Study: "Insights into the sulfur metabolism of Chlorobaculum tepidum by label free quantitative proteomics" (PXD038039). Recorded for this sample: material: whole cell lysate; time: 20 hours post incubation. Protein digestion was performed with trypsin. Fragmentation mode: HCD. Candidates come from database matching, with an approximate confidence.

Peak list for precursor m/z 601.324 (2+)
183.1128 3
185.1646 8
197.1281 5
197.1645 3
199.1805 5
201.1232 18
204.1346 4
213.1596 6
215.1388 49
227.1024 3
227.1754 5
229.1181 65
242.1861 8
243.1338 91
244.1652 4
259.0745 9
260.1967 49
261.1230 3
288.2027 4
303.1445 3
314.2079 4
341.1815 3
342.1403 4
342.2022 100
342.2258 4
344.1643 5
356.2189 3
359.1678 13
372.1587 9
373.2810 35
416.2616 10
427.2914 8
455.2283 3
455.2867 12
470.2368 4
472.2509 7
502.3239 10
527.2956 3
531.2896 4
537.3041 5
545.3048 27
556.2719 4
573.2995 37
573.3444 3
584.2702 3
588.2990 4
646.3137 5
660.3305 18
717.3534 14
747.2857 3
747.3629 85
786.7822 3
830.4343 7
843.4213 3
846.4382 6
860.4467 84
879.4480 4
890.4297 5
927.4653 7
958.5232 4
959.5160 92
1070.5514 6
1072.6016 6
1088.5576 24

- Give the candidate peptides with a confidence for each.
  IEVLSDEQIR
ID confidence: 0.99

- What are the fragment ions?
  288.2027 -> y2, 416.2616 -> y3, 545.3048 -> y4, 660.3305 -> y5, 747.3629 -> y6, 860.4467 -> y7, 959.5160 -> y8, 1088.5576 -> y9, 243.1338 -> b2, 342.2022 -> b3, 455.2867 -> b4, 527.2956 -> y4-H2O, 843.4213 -> y7-NH3, 1070.5514 -> y9-H2O, 215.1388 -> a2, 314.2079 -> a3, 427.2914 -> a4, 183.1128 -> int LS-H2O, 185.1646 -> int VL-CO, 201.1232 -> int LS, 213.1596 -> int VL, 229.1181 -> int EV

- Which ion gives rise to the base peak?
  It is b3 at m/z 342.2022: the first 3 residues (IEV), charge 1+.

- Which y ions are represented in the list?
  y2, y3, y4, y5, y6, y7, y8 and y9.

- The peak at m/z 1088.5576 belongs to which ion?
  m/z 1088.5576 is labelled y9, which refers to the last 9 residues (EVLSDEQIR), charge 1+.